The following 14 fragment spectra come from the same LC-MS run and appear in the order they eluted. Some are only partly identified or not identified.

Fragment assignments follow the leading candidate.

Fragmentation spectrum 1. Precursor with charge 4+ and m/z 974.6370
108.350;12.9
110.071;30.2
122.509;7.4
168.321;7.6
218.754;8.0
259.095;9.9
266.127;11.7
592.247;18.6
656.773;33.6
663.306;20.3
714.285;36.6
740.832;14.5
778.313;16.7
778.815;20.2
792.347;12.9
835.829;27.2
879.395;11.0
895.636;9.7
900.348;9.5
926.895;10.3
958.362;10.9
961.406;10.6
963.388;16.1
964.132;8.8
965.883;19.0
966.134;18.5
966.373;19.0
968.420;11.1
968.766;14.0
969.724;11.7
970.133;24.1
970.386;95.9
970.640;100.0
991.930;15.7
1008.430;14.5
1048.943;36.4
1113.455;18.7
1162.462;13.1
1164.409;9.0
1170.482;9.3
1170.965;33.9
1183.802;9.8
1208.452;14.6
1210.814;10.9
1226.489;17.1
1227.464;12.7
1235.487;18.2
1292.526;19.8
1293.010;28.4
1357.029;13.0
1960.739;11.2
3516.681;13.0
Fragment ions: 663.306 is y6, 792.347 is y7, 879.395 is y8, 1008.430 is y9, 740.832 is y13++, 926.895 is y16++, 1048.943 is y18++, 1113.455 is y19++, 1170.965 is y20++, 1292.526 is y22++, 1357.029 is y23++, 1210.814 is y31+++, 266.127 is b2, 592.247 is b10++, 656.773 is b11++, 714.285 is b12++, 778.313 is b13++, 835.829 is b14++, 900.348 is b15++, 1208.452 is b20++, 963.388 is b24+++, 1162.462 is y20-NH3++, 1226.489 is y21-NH3++, 970.133 is precursor-H2O++++, 970.386 is precursor-NH3++++, 259.095 is int(EE), 110.071 is H immonium, 778.815 is b13++ M+1, 970.640 is precursor-NH3++++ M+1
Rank 1: HQGKESEEEEEDQDEDEEQDKESQESEGSESQR
Confidence in the match: 0.90
Observed mass: 3894.519 Da

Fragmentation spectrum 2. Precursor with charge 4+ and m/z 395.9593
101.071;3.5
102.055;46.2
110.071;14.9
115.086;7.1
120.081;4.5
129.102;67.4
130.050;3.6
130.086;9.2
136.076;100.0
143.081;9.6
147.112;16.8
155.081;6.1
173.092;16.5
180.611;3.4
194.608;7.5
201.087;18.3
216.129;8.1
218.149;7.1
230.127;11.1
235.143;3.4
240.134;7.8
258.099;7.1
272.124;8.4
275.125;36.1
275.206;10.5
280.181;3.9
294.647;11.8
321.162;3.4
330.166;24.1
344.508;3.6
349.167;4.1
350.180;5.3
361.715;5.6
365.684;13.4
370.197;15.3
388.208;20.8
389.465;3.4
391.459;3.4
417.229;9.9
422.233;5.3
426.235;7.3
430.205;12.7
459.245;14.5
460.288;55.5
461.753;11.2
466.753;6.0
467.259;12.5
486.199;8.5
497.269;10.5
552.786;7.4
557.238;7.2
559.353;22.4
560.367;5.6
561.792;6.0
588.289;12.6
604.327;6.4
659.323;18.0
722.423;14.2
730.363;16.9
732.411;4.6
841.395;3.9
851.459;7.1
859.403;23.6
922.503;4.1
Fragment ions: none made
Rank 1: no peptide assigned
Observed mass: 1579.808 Da

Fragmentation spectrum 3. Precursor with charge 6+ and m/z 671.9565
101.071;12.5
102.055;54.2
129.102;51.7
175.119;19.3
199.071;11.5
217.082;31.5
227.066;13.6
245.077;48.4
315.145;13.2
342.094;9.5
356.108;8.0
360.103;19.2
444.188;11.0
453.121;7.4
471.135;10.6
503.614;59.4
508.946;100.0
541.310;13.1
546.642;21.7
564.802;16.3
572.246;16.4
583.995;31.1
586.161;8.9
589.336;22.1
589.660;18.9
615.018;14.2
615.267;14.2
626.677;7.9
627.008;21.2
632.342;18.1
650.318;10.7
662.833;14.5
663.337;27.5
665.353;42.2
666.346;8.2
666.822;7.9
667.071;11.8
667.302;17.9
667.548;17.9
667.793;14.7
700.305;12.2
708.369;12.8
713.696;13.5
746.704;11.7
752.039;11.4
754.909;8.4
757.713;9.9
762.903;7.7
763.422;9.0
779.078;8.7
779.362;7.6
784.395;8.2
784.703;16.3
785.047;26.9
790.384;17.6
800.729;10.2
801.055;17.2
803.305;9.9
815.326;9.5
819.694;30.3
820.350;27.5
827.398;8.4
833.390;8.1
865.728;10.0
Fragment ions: none made
Rank 1: none found
Observed mass: 4025.695 Da

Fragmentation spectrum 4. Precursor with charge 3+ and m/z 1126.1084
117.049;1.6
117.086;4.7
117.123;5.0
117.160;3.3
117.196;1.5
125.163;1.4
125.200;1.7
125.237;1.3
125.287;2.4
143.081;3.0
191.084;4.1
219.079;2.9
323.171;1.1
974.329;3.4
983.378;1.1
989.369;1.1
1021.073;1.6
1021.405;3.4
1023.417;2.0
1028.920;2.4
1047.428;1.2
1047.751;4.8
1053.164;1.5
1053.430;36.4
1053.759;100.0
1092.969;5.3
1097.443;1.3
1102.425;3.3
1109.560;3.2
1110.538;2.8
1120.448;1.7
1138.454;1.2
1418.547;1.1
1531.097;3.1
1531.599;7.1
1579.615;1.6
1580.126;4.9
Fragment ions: 1102.425 is y8, 1092.969 is y17++, 1418.547 is y22++, 1531.097 is y24++, 1021.073 is y24+++, 1579.615 is y25++, 219.079 is b2, 191.084 is a2, 1120.448 is precursor-NH3+++, 1021.405 is y24+++ M+1, 1531.599 is y24++ M+1, 1580.126 is y25++ M+1
Rank 1: SMPPQC[Carbamidomethyl]SC[Carbamidomethyl]EDIRLNSC[Carbamidomethyl]HSDC[Carbamidomethyl]KSC[Carbamidomethyl]MC[Carbamidomethyl]TR
Confidence in the match: 0.60
Observed mass: 3375.303 Da

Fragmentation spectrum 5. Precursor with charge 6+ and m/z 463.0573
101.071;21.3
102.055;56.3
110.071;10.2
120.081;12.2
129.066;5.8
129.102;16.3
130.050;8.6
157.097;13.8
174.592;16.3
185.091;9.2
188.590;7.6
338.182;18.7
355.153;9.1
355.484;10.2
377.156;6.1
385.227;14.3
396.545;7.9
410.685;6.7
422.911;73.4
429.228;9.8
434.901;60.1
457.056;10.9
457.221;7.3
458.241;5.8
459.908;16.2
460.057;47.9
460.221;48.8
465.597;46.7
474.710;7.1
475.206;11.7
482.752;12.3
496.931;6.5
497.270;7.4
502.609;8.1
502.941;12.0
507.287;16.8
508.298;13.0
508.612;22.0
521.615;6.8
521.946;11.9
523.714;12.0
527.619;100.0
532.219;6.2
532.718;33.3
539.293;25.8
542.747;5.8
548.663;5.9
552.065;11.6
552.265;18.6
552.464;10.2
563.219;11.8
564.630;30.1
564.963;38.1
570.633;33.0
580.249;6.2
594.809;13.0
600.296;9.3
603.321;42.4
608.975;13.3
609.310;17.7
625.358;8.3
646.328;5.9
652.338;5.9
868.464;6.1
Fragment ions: 385.227 is y6++, 507.287 is y8++, 422.911 is y10+++, 465.597 is y11+++, 508.612 is y12+++, 527.619 is y13+++, 570.633 is y14+++, 608.975 is y15+++, 377.156 is b3, 563.219 is b5, 410.685 is b7++, 475.206 is b8++, 532.718 is b9++, 355.484 is b9+++, 508.298 is y4-NH3, 523.714 is b9-H2O++, 460.057 is precursor-H2O^6, 460.221 is precursor-NH3^6, 101.071 is Q immonium, 102.055 is E immonium, 110.071 is H immonium, 120.081 is F immonium, 609.310 is y15+++ M+1
Rank 1: [Gln->pyro-Glu]-QQHGEKEEDEGEQPRPFPFPRPR
Confidence in the match: 0.99
Observed mass: 2772.300 Da

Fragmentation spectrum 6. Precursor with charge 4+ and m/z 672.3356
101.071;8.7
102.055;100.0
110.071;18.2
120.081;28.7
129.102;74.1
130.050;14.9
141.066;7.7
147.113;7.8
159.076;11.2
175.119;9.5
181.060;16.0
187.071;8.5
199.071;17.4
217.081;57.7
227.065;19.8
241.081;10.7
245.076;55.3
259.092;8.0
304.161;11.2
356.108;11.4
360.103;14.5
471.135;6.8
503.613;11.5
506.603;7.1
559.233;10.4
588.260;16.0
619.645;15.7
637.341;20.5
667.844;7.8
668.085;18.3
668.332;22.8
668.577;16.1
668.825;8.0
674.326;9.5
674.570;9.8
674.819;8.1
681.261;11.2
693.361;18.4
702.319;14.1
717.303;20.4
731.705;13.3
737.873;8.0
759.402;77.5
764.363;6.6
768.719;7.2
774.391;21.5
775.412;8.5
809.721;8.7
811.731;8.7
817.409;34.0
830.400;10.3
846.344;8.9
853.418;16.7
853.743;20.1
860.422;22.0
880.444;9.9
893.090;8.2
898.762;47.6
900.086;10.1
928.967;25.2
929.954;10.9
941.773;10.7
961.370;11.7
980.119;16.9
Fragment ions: 147.113 is y1, 880.444 is y15++, 928.967 is y16++, 619.645 is y16+++, 853.418 is y22+++, 702.319 is b6, 830.400 is b7, 737.873 is b13++, 809.721 is b21+++, 129.102 is y1-H2O, 667.844 is precursor-H2O++++, 668.085 is precursor-NH3++++, 101.071 is Q immonium, 102.055 is E immonium, 110.071 is H immonium, 120.081 is F immonium, 668.332 is precursor-NH3++++ M+1, 668.577 is precursor-NH3++++ M+2, 668.825 is precursor-NH3++++ M+3
Rank 1: KDQNSEKPGEVYVPRDENFGHLK
Confidence in the match: 0.90
Observed mass: 2685.313 Da

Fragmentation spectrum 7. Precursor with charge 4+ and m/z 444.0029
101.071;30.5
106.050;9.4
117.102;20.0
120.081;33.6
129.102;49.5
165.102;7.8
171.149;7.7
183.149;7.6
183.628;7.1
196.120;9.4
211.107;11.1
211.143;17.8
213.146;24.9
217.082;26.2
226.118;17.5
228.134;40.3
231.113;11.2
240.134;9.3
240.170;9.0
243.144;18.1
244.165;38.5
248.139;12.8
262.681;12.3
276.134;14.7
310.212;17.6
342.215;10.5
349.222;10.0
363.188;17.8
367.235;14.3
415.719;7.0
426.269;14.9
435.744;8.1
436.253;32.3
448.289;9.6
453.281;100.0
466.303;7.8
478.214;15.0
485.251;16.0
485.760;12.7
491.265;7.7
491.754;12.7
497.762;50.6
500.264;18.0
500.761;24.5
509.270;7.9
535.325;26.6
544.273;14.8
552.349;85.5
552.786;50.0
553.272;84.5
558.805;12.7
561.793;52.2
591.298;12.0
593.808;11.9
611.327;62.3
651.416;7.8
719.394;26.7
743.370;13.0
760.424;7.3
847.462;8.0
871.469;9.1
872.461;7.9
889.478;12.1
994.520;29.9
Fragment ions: 561.793 is y9++, 611.327 is y10++, 453.281 is b4, 552.349 is b5, 651.416 is b6, 552.786 is y9-H2O++, 211.143 is b2-NH3, 436.253 is b4-NH3, 535.325 is b5-NH3, 101.071 is Q immonium, 120.081 is F immonium
Rank 1: KVQPVVDFTVKLDER
Confidence in the match: 0.60
Observed mass: 1771.982 Da

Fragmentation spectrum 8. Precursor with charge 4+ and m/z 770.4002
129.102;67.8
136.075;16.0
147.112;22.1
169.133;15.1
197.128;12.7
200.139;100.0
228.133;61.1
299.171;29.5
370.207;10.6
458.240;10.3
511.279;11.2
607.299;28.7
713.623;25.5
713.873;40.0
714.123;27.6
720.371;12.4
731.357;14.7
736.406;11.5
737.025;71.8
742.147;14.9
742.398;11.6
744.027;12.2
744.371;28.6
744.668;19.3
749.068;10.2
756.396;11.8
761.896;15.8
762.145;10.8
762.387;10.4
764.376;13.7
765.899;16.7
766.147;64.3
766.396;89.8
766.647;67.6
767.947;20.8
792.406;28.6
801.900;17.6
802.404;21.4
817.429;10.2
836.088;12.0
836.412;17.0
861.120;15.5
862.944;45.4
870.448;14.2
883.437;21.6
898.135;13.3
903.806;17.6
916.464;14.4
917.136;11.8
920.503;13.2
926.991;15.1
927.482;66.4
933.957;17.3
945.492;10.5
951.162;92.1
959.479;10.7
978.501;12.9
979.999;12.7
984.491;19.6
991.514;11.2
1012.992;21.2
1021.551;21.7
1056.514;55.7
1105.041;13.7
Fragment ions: 147.112 is y1, 792.406 is y8, 920.503 is y9, 1021.551 is y10, 511.279 is y10++, 926.991 is y18++, 991.514 is y19++, 756.396 is y22+++, 861.120 is y25+++, 903.806 is y26+++, 927.482 is y27+++, 951.162 is y28+++, 713.623 is y28++++, 228.133 is b2, 299.171 is b3, 370.207 is b4, 862.944 is b17++, 979.999 is b19++, 720.371 is b21+++, 129.102 is y1-H2O, 761.896 is b15-NH3++, 200.139 is a2, 765.899 is precursor-H2O++++, 766.147 is precursor-NH3++++, 136.075 is Y immonium, 713.873 is y28++++ M+1, 714.123 is y28++++ M+2, 766.396 is precursor-NH3++++ M+1, 766.647 is precursor-NH3++++ M+2
Rank 1: NLAAQAKDATLEKGQQGYAVTKDTISSAAK
Confidence in the match: 0.90
Observed mass: 3077.572 Da

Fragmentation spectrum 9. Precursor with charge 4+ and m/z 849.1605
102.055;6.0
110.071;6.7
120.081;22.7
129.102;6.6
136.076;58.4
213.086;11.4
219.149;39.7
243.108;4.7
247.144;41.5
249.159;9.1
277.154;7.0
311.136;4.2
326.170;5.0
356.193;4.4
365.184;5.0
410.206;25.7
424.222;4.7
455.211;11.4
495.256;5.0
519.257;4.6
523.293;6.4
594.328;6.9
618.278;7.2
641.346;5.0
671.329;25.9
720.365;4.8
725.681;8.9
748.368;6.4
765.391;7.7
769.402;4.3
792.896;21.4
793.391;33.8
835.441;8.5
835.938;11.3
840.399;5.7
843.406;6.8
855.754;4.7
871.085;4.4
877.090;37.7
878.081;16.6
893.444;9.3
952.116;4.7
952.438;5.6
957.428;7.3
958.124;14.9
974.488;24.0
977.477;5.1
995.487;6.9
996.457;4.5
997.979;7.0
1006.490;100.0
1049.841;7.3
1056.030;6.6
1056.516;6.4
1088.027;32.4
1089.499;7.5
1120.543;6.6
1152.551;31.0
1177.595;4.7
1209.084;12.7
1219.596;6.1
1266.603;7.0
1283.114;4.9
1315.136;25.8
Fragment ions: 641.346 is y6, 769.402 is y13++, 893.444 is y15++, 1006.490 is y17++, 671.329 is y17+++, 1088.027 is y18++, 725.681 is y18+++, 1152.551 is y19++, 1209.084 is y20++, 1266.603 is y21++, 1315.136 is y22++, 877.090 is y22+++, 995.487 is y26+++, 1049.841 is y27+++, 247.144 is b2, 410.206 is b3, 523.293 is b4, 594.328 is b5, 765.391 is b7, 977.477 is b9, 1219.596 is b11, 129.102 is y1-H2O, 974.488 is y17-CH4SO++, 997.979 is y17-NH3++, 1056.030 is y18-CH4SO++, 1120.543 is y19-CH4SO++, 748.368 is b7-NH3, 219.149 is a2, 213.086 is int(PD), 243.108 is int(AGN), 249.159 is int(YL-CO), 277.154 is int(YL), 326.170 is int(PDI), 356.193 is int(LAGN), 424.222 is int(FYL), 455.211 is int(PDIE), 618.278 is int(PDIEY), 102.055 is E immonium, 110.071 is H immonium, 120.081 is F immonium, 136.076 is Y immonium
Rank 1: VFYLAGNPDIEYPETM[Oxidation]QQQQQQKSHGGRK
Confidence in the match: 0.90
Observed mass: 3392.613 Da

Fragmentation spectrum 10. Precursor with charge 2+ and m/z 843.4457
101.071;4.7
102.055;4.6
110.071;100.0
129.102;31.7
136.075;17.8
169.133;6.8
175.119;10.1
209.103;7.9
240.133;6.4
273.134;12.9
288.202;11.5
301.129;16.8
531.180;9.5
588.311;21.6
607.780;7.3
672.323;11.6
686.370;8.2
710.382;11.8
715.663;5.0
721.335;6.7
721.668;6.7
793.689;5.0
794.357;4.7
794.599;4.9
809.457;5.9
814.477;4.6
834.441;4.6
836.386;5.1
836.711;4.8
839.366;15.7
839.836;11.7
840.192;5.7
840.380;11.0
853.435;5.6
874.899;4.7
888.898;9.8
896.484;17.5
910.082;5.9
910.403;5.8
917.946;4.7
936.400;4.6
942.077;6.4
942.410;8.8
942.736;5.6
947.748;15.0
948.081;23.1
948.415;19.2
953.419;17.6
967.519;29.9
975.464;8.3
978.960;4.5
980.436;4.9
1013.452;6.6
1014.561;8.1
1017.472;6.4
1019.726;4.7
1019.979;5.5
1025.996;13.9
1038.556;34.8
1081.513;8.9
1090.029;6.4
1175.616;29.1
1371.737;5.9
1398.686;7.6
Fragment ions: 175.119 is y1, 288.202 is y2, 814.477 is y8, 1014.561 is y10, 1398.686 is b14, 834.441 is precursor-H2O++, 102.055 is E immonium
Rank 1: AVTREDAEGVIGAELR
Confidence in the match: 0.90
Observed mass: 1684.877 Da
Probable co-eluting peptide: HYDDQGRKVDEYGNVEKQTDEYGNPVHAASVTYVATR (5+, m/z 843.20): 301.129 is b2, 531.180 is b4, 710.382 is y6, 896.484 is y8, 967.519 is y9, 1038.556 is y10, 1175.616 is y11, 1371.737 is y13

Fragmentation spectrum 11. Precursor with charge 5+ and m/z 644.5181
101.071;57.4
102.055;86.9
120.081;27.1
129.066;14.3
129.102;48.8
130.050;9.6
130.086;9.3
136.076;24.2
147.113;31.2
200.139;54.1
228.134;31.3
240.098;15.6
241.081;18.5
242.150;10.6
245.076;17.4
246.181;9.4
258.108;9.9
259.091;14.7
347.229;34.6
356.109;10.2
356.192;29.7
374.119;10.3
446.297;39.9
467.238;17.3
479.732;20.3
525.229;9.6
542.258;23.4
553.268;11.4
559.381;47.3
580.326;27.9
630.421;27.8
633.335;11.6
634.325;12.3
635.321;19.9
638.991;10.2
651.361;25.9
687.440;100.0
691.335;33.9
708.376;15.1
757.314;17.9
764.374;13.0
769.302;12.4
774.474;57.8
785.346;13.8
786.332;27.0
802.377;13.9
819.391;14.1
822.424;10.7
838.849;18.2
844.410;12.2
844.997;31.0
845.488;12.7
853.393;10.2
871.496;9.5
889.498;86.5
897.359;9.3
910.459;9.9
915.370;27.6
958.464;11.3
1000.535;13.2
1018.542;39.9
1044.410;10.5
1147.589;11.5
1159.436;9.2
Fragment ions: 147.113 is y1, 691.335 is y7, 819.391 is y8, 467.238 is b3, 580.326 is b4, 651.361 is b5, 708.376 is b6, 822.424 is b7, 129.102 is y1-H2O, 130.086 is y1-NH3, 802.377 is y8-NH3, 101.071 is Q immonium, 102.055 is E immonium, 120.081 is F immonium, 136.076 is Y immonium
Rank 1: RFYLAGNQEQEFLKYQQQQQGGSQSQK
Confidence in the match: 0.90
Observed mass: 3217.554 Da
Probable co-eluting peptide: NLQGENEEEDSGAIVTVK (3+, m/z 644.64): 228.134 is b2, 246.181 is y2, 347.229 is y3, 356.192 is b3, 446.297 is y4, 542.258 is b5, 559.381 is y5, 630.421 is y6, 687.440 is y7, 774.474 is y8, 785.346 is b7, 889.498 is y9, 1018.542 is y10, 1147.589 is y11

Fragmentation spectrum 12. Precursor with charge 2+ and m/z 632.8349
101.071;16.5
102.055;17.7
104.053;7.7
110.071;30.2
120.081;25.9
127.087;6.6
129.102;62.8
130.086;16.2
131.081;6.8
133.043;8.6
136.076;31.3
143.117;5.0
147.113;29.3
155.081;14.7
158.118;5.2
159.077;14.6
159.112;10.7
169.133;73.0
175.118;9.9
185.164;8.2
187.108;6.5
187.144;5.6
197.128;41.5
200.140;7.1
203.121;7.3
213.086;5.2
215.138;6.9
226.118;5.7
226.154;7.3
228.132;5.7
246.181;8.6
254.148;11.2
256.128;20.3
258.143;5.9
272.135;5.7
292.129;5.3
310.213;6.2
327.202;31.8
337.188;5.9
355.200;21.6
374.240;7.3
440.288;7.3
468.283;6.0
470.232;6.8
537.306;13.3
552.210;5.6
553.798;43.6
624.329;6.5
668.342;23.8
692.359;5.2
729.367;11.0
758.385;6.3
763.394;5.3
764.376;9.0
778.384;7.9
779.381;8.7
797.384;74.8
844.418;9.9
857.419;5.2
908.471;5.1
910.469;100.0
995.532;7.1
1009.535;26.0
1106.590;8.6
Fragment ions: 147.113 is y1, 246.181 is y2, 374.240 is y3, 537.306 is y4, 129.102 is y1-H2O, 130.086 is y1-NH3, 624.329 is precursor-NH3++, 101.071 is Q immonium, 102.055 is E immonium, 136.076 is Y immonium
Rank 1: TVQRENYQVK
Confidence in the match: 0.80
Observed mass: 1263.655 Da

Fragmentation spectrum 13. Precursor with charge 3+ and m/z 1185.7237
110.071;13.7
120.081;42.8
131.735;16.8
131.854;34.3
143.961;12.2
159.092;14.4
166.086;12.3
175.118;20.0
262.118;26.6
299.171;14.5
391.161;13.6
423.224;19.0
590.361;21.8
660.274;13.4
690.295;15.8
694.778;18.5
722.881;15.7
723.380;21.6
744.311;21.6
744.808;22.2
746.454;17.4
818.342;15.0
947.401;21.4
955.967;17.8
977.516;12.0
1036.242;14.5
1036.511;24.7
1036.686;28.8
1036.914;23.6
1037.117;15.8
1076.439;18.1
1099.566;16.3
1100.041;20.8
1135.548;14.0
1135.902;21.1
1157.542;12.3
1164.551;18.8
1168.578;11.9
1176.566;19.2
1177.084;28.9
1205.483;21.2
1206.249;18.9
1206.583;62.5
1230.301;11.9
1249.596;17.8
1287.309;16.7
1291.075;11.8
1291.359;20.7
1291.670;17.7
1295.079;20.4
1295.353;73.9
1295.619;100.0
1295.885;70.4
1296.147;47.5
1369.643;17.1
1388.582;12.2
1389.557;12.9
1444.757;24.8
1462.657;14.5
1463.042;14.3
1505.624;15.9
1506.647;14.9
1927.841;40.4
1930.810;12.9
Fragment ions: none made
Rank 1: no peptide assigned
Observed mass: 3554.149 Da

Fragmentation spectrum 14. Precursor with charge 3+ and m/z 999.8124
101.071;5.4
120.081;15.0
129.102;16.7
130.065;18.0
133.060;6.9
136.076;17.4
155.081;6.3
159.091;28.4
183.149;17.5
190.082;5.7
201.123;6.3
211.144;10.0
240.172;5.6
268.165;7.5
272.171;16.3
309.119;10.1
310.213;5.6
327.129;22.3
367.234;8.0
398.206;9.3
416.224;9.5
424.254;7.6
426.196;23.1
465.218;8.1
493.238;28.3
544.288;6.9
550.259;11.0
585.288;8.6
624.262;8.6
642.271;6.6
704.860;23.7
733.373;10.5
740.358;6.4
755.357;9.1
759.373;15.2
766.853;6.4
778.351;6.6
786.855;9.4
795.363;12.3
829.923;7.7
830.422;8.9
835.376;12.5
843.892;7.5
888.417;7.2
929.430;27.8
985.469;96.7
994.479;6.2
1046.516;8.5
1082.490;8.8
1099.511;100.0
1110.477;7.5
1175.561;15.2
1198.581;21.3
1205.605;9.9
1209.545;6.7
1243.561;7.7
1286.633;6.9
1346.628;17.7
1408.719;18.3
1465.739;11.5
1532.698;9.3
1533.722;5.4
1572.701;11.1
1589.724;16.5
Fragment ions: 272.171 is y2, 416.224 is y4, 544.288 is y5, 759.373 is y7, 888.417 is y8, 985.469 is y9, 493.238 is y9++, 1099.511 is y10, 550.259 is y10++, 1198.581 is y11, 1408.719 is y13, 704.860 is y13++, 1465.739 is y14, 733.373 is y14++, 1286.633 is y23++, 327.129 is b3, 426.196 is b4, 642.271 is b6, 755.357 is b7, 1046.516 is b9, 1175.561 is b10, 1346.628 is b12, 1532.698 is b13, 766.853 is b13++, 1589.724 is b14, 795.363 is b14++, 843.892 is b15++, 1082.490 is y10-NH3, 309.119 is b3-H2O, 624.262 is b6-H2O, 1572.701 is b14-NH3, 786.855 is b14-NH3++, 835.376 is b15-NH3++, 398.206 is a4, 155.081 is int(GP), 183.149 is int(PL-CO), 211.144 is int(PL), 268.165 is int(GPL), 310.213 is int(PLV), 367.234 is int(GPLV), 424.254 is int(PLVN), 101.071 is Q immonium, 136.076 is Y immonium, 159.091 is W immonium
Rank 1: [Gln->pyro-Glu]-QSQVSELKYEGNWGPLVNPESQQGSPR
Confidence in the match: 0.99
Observed mass: 2996.415 Da

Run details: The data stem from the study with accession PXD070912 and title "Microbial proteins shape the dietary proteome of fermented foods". Metaproteomic survey of 17 fermented foods, each analysed in triplicate, to measure how much microbial protein contributes to the food proteome. This subset holds three tempeh runs. Bead-beating lysis in 5% SDS, S-Trap digestion with trypsin, 1 µg peptides on 75 cm PepMap C18 nanoLC, 140 min gradient, Orbitrap Exploris 480 DDA top-15. Sample details: material: tempeh; extract: SDS lysate, S-Trap tryptic peptides. Proteins were cut into peptides with trypsin. Fragmentation was carried out by HCD, with Orbitrap Exploris 480 as the instrument.